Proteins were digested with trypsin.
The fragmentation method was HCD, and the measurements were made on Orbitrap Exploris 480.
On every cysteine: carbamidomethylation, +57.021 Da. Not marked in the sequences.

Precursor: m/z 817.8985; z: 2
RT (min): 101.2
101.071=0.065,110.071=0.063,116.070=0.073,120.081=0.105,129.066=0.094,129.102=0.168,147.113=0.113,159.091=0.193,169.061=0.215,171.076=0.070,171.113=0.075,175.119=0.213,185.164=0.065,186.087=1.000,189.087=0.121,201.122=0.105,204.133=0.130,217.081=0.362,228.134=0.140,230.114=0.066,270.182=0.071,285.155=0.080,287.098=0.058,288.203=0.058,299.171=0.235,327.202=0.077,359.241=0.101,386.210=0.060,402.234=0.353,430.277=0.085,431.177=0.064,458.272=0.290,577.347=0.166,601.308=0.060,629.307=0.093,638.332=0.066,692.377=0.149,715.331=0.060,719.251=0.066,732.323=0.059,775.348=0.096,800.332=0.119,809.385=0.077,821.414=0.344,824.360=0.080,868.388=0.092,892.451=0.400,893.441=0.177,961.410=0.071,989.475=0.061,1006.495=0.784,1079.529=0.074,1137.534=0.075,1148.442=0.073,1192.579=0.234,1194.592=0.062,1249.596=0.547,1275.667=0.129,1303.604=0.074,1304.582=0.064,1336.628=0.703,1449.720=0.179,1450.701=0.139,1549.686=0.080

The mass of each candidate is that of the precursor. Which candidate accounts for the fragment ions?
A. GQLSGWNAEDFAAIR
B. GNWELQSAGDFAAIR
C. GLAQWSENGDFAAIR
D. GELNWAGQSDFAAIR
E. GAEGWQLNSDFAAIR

A = GQLSGWNAEDFAAIR. Matches among the b and y ions: 16 for A, 6 for B, 8 for C, 6 for D and 8 for E.

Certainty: almost certain
Matched peaks:
* 101.071 = immonium Q
* 120.081 = immonium F
* 159.091 = immonium W
* 169.061 = b2-NH3
* 175.119 = y1
* 186.087 = b2
* 201.122 = internal LS
* 288.203 = y2
* 299.171 = b3
* 359.241 = y3
* 430.277 = y4
* 577.347 = y5
* 601.308 = a6
* 629.307 = b6
* 692.377 = y6
* 809.385 = precursor-NH3++
* 821.414 = y7
* 892.451 = y8
* 989.475 = y9-NH3
* 1006.495 = y9
* 1192.579 = y10
* 1249.596 = y11
* 1336.628 = y12
* 1449.720 = y13
Probably mixed in: TDVDGNLWSSAADGVHCFDPTGK/3 at m/z 817.03, with y1 147.113, y2 204.133, b2 217.081, y4 402.234, b4 431.177, b7 715.331, y7 824.360